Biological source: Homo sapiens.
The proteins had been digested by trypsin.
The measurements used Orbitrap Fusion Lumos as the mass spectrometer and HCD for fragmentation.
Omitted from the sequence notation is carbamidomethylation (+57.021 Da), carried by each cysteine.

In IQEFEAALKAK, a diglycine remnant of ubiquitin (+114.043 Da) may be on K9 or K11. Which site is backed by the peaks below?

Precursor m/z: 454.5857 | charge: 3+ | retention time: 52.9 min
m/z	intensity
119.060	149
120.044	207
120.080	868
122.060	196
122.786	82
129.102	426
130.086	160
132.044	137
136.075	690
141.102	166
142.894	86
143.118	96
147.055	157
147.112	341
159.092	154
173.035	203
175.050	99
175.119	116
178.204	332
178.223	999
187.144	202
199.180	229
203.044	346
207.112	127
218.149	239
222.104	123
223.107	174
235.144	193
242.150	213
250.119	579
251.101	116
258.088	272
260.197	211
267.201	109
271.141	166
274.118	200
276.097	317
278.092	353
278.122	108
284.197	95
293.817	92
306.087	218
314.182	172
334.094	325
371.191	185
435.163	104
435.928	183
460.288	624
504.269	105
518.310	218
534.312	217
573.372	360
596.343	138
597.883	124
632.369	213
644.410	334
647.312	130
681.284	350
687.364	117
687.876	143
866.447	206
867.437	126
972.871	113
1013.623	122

Modification at K9 explains y1 at 147.112 and y2 at 218.149; modification at K11 does not. Answer: K9 (IQEFEAALK(gg)AK).

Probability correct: 0.99
Identified fragments: 147.112 is y1 +K; 218.149 is y2 +A; 460.288 is y3 +K(gg); 573.372 is y4 +L; 644.410 is y5 +A; 242.150 is b2 +IQ; 371.191 is b3 +E; 647.312 is b5 +FE; 129.102 is y1-18; 130.086 is y1-17; 120.080 is imm(F)